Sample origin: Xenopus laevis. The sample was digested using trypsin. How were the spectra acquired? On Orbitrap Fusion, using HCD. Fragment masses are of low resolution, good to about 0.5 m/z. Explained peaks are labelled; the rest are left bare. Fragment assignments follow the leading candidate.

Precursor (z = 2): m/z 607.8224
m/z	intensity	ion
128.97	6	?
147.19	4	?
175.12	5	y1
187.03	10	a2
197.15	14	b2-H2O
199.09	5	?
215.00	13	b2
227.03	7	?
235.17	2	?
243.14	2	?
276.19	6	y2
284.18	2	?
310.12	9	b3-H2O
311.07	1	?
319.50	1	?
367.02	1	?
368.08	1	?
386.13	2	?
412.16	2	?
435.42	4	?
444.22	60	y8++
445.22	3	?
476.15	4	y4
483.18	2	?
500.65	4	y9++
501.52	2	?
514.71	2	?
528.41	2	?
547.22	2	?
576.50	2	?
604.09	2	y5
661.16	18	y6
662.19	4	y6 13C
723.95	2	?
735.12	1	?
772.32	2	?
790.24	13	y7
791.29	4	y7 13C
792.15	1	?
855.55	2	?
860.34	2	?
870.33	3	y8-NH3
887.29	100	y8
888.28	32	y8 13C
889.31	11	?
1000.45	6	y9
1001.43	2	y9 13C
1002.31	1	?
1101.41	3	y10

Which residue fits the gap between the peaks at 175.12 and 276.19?
Measured gap 101.07 versus residue mass 101.05: a match to threonine (T).

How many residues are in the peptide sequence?
Peptide length = 11 residues.

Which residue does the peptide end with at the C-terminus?
R = arginine.

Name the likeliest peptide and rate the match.
LTIPEGQAETR (almost certain, 99%)

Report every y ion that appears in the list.
y1, y2, y4, y5, y6, y7, y8, y9 and y10.

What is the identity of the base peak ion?
m/z: 887.29 | Ion: y8 | Description: the last 8 residues (PEGQAETR), charge 1+

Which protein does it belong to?
Bifunctional glutamate/proline--tRNA ligase (eprs1.S, A0A8J1KR56), residues 1588 to 1598 (shared; other genes: 1).